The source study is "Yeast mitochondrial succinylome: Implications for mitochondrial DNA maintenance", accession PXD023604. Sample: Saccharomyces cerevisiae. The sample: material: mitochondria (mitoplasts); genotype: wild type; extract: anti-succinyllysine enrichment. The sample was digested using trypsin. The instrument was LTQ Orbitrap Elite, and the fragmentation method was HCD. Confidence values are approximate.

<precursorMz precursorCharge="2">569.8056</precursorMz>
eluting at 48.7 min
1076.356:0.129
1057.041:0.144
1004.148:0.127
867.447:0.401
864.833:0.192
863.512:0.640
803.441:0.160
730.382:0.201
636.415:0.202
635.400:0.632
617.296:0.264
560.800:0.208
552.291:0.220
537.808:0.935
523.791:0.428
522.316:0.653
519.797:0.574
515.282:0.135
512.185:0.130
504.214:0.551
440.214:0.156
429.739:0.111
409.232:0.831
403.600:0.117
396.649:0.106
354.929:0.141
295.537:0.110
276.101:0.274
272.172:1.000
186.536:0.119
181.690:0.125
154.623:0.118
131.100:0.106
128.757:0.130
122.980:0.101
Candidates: {"M[Oxidation]QK[Succinyl]IIHPR": "very high, 99%"}
PTMs: oxidation on M1 and succinylation on K3 | Chemical formula: C49H83N15O14S | Error: +0.2 ppm | From protein: Threonine dehydratase, mitochondrial (ILV1, P00927) | Stretches of unproven order: M1-Q2, P7-R8
Peak identities:
| m/z | ion |
|---|---|
| 272.172 | y2 |
| 409.232 | y3 |
| 522.316 | y4 |
| 635.400 | y5 |
| 863.512 | y6 |
| 276.101 | b2 |
| 504.214 | b3 |
| 617.296 | b4 |
| 730.382 | b5 |
| 867.447 | b6 |
| 440.214 | b3-CH4SO |
| 803.441 | b6-CH4SO |
| 537.808 | p-CH4SO^2 |
| 560.800 | p-H2O^2 |